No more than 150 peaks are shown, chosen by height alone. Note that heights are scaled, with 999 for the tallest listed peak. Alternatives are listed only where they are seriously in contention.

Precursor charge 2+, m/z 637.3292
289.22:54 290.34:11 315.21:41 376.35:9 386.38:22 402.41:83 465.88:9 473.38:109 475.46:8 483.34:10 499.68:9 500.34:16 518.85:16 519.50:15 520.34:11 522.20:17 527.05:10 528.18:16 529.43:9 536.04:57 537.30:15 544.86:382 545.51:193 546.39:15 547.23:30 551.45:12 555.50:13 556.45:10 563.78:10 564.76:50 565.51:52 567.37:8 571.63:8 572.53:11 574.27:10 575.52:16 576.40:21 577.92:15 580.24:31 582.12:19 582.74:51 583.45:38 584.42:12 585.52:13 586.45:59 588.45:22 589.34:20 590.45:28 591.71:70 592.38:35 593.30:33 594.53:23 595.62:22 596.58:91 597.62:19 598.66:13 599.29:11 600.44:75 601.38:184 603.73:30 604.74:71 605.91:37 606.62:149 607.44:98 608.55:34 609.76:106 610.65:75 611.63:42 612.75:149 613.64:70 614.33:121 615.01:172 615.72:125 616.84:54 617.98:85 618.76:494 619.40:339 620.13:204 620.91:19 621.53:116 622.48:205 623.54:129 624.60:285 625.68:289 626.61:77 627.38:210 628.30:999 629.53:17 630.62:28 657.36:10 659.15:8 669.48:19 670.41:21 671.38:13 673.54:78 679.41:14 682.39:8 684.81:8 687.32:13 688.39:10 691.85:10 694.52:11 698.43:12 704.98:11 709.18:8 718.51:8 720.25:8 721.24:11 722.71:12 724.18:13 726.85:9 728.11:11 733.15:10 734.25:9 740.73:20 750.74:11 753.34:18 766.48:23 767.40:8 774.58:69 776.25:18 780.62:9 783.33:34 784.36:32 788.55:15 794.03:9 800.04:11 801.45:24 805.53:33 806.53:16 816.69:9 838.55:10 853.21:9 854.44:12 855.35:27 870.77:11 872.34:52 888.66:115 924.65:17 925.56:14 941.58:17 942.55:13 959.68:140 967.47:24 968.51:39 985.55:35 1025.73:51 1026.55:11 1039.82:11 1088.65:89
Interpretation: NAEANTSLALNR, probability 99%
Modifications: none
Formula: C51H88N18O20
Precursor error: +1.3 ppm
Intensity explained: 30%
Bond coverage: 9 of 11
Source protein: Protein PEA2 (PEA2, P40091)
Position in protein: 402-413
Measured neutral mass: 1272.644 Da
Peak assignments:
- y2, 289.22
- b3, 315.21
- b4, 386.38
- y3, 402.41
- y4, 473.38
- y10^2, 544.86
- y5, 586.45
- b6, 601.38
- parent-H2O^2, 628.30
- b7-H2O, 670.41
- y6, 673.54
- y7, 774.58
- b8, 801.45
- y8, 888.66
- y9, 959.68
- b10-NH3, 968.51
- b10, 985.55
- y10, 1088.65

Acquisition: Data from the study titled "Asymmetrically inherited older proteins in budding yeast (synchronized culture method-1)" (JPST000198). The sample was taken from Saccharomyces cerevisiae. The study looks for older proteins that are asymmetrically kept by budding yeast mother cells during division. Cells were synchronized in G1 with alpha-factor mating pheromone, then grown through one cycle while newly made proteins were labelled with a stable isotope amino acid. Mother and daughter cells were then separated and analysed in three datasets, each split into fractions. Proteolysis was carried out with trypsin. The instrument was LTQ Orbitrap. Fragment tolerance: 0.5 m/z.